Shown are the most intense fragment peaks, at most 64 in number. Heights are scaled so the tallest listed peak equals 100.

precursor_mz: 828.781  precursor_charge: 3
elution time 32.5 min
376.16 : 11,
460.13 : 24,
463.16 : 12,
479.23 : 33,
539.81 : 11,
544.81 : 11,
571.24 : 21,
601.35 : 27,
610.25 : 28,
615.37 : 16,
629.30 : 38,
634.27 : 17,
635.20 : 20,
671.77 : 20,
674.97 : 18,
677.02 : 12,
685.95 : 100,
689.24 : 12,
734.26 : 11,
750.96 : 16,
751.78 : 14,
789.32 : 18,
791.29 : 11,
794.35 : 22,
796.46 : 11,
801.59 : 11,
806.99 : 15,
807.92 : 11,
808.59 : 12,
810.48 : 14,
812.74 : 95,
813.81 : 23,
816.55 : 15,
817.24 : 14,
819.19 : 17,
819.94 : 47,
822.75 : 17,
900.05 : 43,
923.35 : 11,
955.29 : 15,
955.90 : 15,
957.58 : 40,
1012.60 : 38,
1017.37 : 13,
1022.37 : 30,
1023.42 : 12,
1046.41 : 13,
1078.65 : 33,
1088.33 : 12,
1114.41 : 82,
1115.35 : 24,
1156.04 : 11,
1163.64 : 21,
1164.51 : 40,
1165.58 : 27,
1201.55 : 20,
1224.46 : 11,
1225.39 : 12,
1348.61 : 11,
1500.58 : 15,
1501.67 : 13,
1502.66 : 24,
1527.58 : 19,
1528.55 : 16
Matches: {"[TMT6plex]-VIEDRDHYIPNTLNPVFGR": "99%"}
PTMs: a TMT 6/10/11-plex tag on the N-terminus
Monoisotopic mass: 2483.3124 Da
Share of listed intensity explained: 40%
Cleavages seen: 11 of 18
Observed mass: 2483.321 Da
Fragment annotation:
376.16 : 11 "?",
460.13 : 24 "y4-H2O",
463.16 : 12 "?",
479.23 : 33 "b6++",
539.81 : 11 "?",
544.81 : 11 "?",
571.24 : 21 "b3",
601.35 : 27 "?",
610.25 : 28 "?",
615.37 : 16 "?",
629.30 : 38 "b8++",
634.27 : 17 "?",
635.20 : 20 "?",
671.77 : 20 "?",
674.97 : 18 "?",
677.02 : 12 "?",
685.95 : 100 "b9++",
689.24 : 12 "y6",
734.26 : 11 "b10++",
750.96 : 16 "?",
751.78 : 14 "?",
789.32 : 18 "?",
791.29 : 11 "b11++",
794.35 : 22 "?",
796.46 : 11 "?",
801.59 : 11 "?",
806.99 : 15 "?",
807.92 : 11 "?",
808.59 : 12 "?",
810.48 : 14 "?",
812.74 : 95 "?",
813.81 : 23 "?",
816.55 : 15 "?",
817.24 : 14 "?",
819.19 : 17 "?",
819.94 : 47 "?",
822.75 : 17 "p-H2O+++",
900.05 : 43 "y15++",
923.35 : 11 "?",
955.29 : 15 "b14++",
955.90 : 15 "?",
957.58 : 40 "y16++",
1012.60 : 38 "?",
1017.37 : 13 "y9",
1022.37 : 30 "y17++",
1023.42 : 12 "?",
1046.41 : 13 "?",
1078.65 : 33 "y18++",
1088.33 : 12 "?",
1114.41 : 82 "y10",
1115.35 : 24 "y10 13C",
1156.04 : 11 "?",
1163.64 : 21 "?",
1164.51 : 40 "?",
1165.58 : 27 "?",
1201.55 : 20 "?",
1224.46 : 11 "?",
1225.39 : 12 "?",
1348.61 : 11 "?",
1500.58 : 15 "?",
1501.67 : 13 "?",
1502.66 : 24 "?",
1527.58 : 19 "y13",
1528.55 : 16 "y13 13C"

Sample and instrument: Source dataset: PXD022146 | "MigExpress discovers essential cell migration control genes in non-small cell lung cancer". Biological source: Homo sapiens. Conditions of this sample: material: cultured cells (cell lysate); medium: RPMI with 10% FBS. Peptides were generated by digestion with trypsin. These are CID spectra acquired on Orbitrap Fusion Lumos. The fragment scans are low resolution (about ±0.5 m/z).